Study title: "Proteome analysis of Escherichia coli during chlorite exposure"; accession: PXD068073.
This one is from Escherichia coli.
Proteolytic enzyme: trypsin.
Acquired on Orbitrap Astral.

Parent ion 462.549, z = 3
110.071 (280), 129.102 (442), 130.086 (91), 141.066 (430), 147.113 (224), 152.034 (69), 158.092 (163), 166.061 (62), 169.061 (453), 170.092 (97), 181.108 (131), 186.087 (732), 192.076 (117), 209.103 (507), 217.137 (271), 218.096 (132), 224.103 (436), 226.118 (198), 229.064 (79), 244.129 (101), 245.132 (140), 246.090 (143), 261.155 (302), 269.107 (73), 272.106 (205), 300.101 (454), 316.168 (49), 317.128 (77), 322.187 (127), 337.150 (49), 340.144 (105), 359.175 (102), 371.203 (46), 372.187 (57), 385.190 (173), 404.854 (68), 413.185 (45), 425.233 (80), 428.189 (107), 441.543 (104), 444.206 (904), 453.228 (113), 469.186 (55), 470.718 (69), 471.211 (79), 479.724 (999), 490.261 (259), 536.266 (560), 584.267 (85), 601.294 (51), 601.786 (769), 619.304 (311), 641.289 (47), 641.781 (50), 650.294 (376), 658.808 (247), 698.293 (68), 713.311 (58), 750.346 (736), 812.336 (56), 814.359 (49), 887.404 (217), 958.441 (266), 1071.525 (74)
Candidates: unidentified